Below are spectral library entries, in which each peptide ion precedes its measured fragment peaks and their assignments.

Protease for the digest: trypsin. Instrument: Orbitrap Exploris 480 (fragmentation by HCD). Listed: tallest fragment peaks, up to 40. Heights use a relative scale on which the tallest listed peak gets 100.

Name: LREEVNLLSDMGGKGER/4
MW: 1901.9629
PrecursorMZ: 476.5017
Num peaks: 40
102.056 6 Imm-E
104.053 13 Imm-M
120.082 17
129.103 13
136.077 7
141.067 6
159.077 9 int(GE-CO)
175.120 11 y1
183.150 10
187.072 7 int(GE)
200.141 8
203.067 5 int(SD)
211.146 7
300.183 7
302.165 6 y6(2+)
361.187 10 y3
367.687 31 y7(2+)
405.232 13
413.895 5
414.229 7
425.198 19 y8(2+)
459.715 6 y9-H2O(2+)
461.773 8
468.717 100 y9(2+)
525.260 41 y10(2+)
528.281 37 b4
546.302 9 y5
581.800 6 y11(2+)
603.324 36 y6
620.838 7
627.349 21 b5
673.309 6
724.366 6 b6-NH3
734.367 16 y7
741.396 44 b6
826.480 8
837.446 8 b7-NH3
849.395 9 y8
854.488 11
936.424 16 y9
Est. probability: 99%

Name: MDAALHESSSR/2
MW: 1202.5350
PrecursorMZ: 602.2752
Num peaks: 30
104.054 15 Imm-M
110.072 15 Imm-H
129.103 37
130.088 6
175.121 11 y1
176.940 5
207.690 5
219.081 8 a2
247.077 28 b2
258.112 11 int(DAA)
272.172 34
318.113 46 b3
324.937 6
351.663 41 y6(2+)
389.153 26 b4
408.208 24 y7(2+)
436.218 42 y4
443.725 11 y8(2+)
444.219 6
479.245 49 y9(2+)
536.760 17 y10(2+)
565.262 51 y5
593.279 15 parent-H2O(2+)
702.322 100 y6
773.425 9
815.401 46 y7
886.448 27 y8
887.438 8
957.484 22 y9
1072.508 13 y10
Est. probability: 90%

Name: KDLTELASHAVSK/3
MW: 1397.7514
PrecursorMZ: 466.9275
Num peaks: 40
102.056 11 Imm-E
110.072 37 Imm-H
129.103 100 y1-H2O
130.087 19 y1-NH3
147.114 24 y1
201.125 35 int(DL-CO)
227.104 14 b2-NH3
229.120 14 int(DL)
231.099 12 int(TE)
234.146 33 y2
244.130 13 b2
271.160 23 y5(2+)
296.137 13 int(ASH)
314.677 19 y6(2+)
333.216 11 y3
350.195 11 y7(2+)
395.206 13 int(SHAV)
404.253 34 y4
406.737 14 y8(2+)
455.582 11
461.252 64 parent-NH3(3+)
484.265 11
489.756 10 b9-NH3(2+)
498.266 24 b9(2+)
521.782 24 y10(2+)
525.271 16 b10-NH3(2+)
533.781 24 b10(2+)
541.313 26 y5
569.307 15
570.281 14 b5-NH3
587.306 46 b5
626.835 12 b12(2+)
627.336 12 b12(2+) M+1
628.344 58 y6
635.838 32 y12(2+)
699.382 71 y7
812.468 33 y8
858.465 13 b8
941.510 20 y9
1042.551 19 y10
Est. probability: 99%